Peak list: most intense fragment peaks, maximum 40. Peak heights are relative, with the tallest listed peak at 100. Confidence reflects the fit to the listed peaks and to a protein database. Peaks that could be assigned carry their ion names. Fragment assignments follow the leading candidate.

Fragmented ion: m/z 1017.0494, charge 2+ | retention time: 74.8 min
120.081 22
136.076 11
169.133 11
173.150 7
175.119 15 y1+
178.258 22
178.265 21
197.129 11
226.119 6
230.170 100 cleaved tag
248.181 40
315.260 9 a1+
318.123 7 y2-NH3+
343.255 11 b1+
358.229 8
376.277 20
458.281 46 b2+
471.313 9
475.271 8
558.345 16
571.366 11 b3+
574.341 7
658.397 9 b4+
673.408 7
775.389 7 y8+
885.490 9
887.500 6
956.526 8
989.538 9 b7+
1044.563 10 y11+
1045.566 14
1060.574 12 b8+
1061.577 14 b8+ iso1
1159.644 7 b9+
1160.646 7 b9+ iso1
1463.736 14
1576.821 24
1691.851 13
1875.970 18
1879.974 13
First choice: (tmt)-LDLSTTEAVVAGIAGAC(cam)R (0.99)
Modifications: a TMT 6/10/11-plex tag on the N-terminus and carbamidomethylation on C17
Molecular formula: C83[13C]4H150N23[15N]O29S
Error: +0.8 ppm
Cleavages seen: 9 of 17
Precursor neutral mass: 2032.084 Da
Residues the ladder does not order: T5-E7, A11-C17

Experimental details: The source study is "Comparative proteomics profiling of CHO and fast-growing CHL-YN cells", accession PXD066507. Taxon: Cricetulus griseus. Experimental condition: tmt channels: CHO-K1-IgG cells, CHL-YN-IgG cells, lung tissue (triplicates); fraction: 12. Digestion enzyme: trypsin. The mass spectrometer used was Orbitrap Fusion Lumos, with HCD as the fragmentation method.